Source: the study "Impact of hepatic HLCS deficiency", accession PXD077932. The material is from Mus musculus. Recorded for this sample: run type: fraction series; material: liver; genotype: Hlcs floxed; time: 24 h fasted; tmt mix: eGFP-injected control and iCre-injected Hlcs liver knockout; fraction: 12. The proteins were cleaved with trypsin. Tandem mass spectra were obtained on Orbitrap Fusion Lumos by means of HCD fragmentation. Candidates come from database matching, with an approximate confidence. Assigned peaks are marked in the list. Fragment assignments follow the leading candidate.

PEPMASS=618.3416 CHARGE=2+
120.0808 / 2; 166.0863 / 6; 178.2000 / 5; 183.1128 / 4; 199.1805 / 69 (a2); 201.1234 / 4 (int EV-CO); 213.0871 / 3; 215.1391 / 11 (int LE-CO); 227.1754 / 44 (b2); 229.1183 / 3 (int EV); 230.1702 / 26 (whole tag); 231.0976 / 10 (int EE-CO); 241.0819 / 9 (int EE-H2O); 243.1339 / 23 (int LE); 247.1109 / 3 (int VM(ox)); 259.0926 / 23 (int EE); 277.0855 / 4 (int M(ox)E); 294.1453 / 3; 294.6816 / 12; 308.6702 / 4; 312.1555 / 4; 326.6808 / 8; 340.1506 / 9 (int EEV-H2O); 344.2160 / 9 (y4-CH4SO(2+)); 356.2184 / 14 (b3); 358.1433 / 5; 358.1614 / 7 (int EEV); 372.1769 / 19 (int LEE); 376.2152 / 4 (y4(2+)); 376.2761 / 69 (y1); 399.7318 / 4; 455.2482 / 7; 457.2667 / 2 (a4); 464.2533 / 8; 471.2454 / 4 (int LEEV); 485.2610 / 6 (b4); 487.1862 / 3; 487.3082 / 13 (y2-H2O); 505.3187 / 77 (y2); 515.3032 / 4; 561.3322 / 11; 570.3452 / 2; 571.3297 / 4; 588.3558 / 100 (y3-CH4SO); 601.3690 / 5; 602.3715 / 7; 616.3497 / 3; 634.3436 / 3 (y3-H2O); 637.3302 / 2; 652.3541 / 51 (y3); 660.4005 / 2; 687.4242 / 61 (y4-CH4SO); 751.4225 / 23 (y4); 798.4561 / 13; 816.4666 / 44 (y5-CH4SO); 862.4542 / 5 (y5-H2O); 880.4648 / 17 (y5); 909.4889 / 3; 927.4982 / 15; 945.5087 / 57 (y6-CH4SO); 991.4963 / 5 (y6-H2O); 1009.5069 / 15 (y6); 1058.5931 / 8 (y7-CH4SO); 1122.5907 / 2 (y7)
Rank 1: ILEEVM(ox)EK(tmt), near certain, 99%
Mods: oxidation on M6 and a TMT 6/10/11-plex tag on K8; Precursor error: +0.4 ppm; Protein match: Endoplasmic reticulum junction formation protein lunapark (Lnpk, Q7TQ95); Protein positions: 119-126